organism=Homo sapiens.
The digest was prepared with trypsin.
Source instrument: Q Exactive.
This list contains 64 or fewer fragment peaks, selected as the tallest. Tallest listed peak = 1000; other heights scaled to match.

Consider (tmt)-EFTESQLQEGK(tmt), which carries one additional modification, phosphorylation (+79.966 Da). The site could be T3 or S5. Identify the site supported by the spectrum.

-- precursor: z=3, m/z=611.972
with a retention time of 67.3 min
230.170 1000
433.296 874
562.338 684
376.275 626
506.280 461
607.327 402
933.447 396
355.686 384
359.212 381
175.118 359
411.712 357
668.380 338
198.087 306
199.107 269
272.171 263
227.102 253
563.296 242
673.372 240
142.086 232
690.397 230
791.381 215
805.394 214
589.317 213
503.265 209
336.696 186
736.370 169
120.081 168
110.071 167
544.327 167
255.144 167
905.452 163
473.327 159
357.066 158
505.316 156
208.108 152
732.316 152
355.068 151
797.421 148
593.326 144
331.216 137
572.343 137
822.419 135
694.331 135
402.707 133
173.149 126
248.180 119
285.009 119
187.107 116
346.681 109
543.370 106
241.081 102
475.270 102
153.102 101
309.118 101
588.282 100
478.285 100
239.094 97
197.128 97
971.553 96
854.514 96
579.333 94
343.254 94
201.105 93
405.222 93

(tmt)-EFTES(ph)QLQEGK(tmt), modified at S5. The ions b3 at 607.327 and b4 at 736.370 fit S5 and not T3.

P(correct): 99%
Matched peaks: {"120.081": "F immonium", "230.170": "whole tag", "331.216": "a1", "336.696": "y4-18^2+", "359.212": "b1", "376.275": "y1", "433.296": "y2", "478.285": "a2", "506.280": "b2", "544.327": "y3-18", "562.338": "y3", "579.333": "a3", "589.317": "b3-18", "607.327": "b3", "673.372": "y4-17", "690.397": "y4", "736.370": "b4", "805.394": "b5-98", "933.447": "b6-98"}